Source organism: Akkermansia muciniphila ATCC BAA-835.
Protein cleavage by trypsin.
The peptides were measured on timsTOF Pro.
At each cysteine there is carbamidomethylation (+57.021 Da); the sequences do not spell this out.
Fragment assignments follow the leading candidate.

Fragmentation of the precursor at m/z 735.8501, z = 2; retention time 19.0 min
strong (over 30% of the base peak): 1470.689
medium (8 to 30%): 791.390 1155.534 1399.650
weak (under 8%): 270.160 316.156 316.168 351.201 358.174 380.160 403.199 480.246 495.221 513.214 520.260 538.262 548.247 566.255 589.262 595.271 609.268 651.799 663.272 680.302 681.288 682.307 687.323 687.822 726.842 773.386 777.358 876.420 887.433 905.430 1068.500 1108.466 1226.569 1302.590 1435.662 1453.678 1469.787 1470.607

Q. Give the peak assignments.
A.
351.201: y(3) +FGK
480.246: y(4) +E
595.271: y(5) +D
791.390: y(7) +PV
905.430: y(8) +N
1068.500: y(9) +Y
1155.534: y(10) +S
1302.590: y(11) +F
651.799: y(11)^2
1399.650: y(12) +P
316.168: b(3) +APF
403.199: b(4) +S
566.255: b(5) +Y
680.302: b(6) +N
777.358: b(7) +P
876.420: b(8) +V
773.386: y(7)-18
887.433: y(8)-18
548.247: b(5)-18
663.272: b(6)-17
538.262: a(5)
726.842: parent-18^2
1470.689: parent
495.221: int. PFSY
609.268: int. PFSYN

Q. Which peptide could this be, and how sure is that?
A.
1. APFSYNPVDEFGK: 99%

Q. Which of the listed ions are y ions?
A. y3, y4, y5, y7, y8, y9, y10, y11 and y12.

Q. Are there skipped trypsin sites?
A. Zero missed sites.